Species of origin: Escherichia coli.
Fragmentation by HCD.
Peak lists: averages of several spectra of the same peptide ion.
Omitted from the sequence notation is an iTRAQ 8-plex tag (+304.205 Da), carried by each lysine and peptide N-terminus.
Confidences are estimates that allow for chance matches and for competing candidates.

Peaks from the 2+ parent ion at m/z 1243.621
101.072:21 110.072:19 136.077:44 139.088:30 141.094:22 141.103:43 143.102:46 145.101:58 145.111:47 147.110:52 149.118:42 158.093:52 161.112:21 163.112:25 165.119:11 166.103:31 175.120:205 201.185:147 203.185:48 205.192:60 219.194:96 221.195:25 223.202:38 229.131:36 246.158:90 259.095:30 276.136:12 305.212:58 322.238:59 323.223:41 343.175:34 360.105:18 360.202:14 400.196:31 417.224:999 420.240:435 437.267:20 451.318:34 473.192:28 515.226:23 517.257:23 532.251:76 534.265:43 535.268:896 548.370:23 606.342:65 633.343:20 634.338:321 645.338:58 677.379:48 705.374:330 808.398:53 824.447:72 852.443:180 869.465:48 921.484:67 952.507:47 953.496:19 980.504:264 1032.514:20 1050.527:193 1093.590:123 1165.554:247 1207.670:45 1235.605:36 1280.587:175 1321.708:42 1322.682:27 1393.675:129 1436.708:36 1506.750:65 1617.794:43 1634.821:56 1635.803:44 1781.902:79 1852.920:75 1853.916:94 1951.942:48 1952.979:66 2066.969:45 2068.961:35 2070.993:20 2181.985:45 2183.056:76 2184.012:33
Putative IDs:
1. DDVAFQIIN(deam)DELYLDGNAR (0.99)
Calculated mass: 2485.2280 Da
Cleavages seen: 18 of 18
Labelled peaks: {"y1+": 175.120, "y2+": 246.158, "y3+": 360.202, "y4+": 417.224, "y5+": 532.251, "y6+": 645.338, "y7+": 808.398, "y8+": 921.484, "y9+": 1050.527, "y10+": 1165.554, "y11+": 1280.587, "y12+": 1393.675, "y13+": 1506.750, "y14+": 1634.821, "y15+": 1781.902, "y16+": 1852.920, "b1+": 420.240, "b2+": 535.268, "b3+": 634.338, "b4+": 705.374, "b5+": 852.443, "b6+": 980.504, "b7+": 1093.590, "b9+": 1321.708, "y1-NH3+": 158.093, "y2-NH3+": 229.131, "y3-NH3+": 343.175, "y4-NH3+": 400.196, "y5-NH3+": 515.226, "y9-H2O+": 1032.514, "y14-NH3+": 1617.794, "b2-H2O+": 517.257, "a3+": 606.342, "a4+": 677.379, "a5+": 824.447, "a6+": 952.507, "FQ internal": 276.136, "N(deam)DE internal": 360.105, "IN(deam)DE internal": 473.192, "imm(Q)": 101.072, "imm(Y)": 136.077, "cleaved tag": 305.212, "a6+ isotope": 953.496, "y14+ isotope": 1635.803, "y16+ isotope": 1853.916}